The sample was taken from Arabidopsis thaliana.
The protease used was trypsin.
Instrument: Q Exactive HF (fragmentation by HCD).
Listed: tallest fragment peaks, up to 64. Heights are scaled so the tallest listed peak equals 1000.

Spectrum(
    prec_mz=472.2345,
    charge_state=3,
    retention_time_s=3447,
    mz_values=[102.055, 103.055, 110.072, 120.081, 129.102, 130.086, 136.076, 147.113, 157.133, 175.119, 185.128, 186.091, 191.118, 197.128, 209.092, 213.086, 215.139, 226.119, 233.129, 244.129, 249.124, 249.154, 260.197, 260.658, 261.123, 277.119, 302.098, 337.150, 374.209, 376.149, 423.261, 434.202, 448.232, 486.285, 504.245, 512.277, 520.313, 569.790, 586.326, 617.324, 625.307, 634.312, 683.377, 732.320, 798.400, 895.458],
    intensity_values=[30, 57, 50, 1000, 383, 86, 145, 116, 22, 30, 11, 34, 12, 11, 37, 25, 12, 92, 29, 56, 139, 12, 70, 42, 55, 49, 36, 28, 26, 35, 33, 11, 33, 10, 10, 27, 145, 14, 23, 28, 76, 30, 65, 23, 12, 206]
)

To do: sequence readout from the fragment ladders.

The uncharged mass of the precursor at m/z 472.2345 (3+) is 1413.682 Da.

Reading from the C-terminal end, the y series starts at water plus a proton (19.018):
y1 147.113: +128.095 = K
y2 260.197: +113.084 = L/I
y3 423.261: +163.064 = Y
y4 520.313: +97.052 = P
y5 683.377: +163.064 = Y
y6 798.400: +115.023 = D
y7 895.458: +97.058 = P
MH+ exceeds the last y ion by 519.23, corresponding to an unassigned stretch

From a start of one proton (1.007), the b ions read from the N-terminal end:
b2 277.119: +276.112 = a gap that may be E + F (this step gives no order)
b(n) 732.320: +455.201 = an unassigned stretch

Given the precursor mass, the b ion at 277.119 and the y ion at 895.458 break bonds that are 243.12 apart: a gap that may be D + K, or G + W, or R + S (this step gives no order)

Putting the steps together: <276.112><243.12>PDYPYLK. This is not a full sequence. Leu and Ile weigh the same, so both are written L.

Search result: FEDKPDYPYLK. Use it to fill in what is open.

276.112 = FE (calculated 276.111)
243.12 = DK (calculated 243.122)
Whole peptide: calculated 1413.682 Da, measured 1413.682.

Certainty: very strong
Identified fragments: 147.113 y1; 260.197 y2; 423.261 y3; 520.313 y4; 260.658 y4²⁺; 683.377 y5; 798.400 y6; 895.458 y7; 448.232 y7²⁺; 512.277 y8²⁺; 569.790 y9²⁺; 634.312 y10²⁺; 277.119 b2; 732.320 b6; 129.102 y1-H2O; 130.086 y1-NH3; 625.307 y10-H2O²⁺; 249.124 a2; 213.086 internal PD; 233.129 internal YP-CO; 244.129 internal DK; 261.123 internal YP; 374.209 internal PYL; 376.149 internal PDY; 504.245 internal KPDY; 102.055 imm E; 120.081 imm F; 136.076 imm Y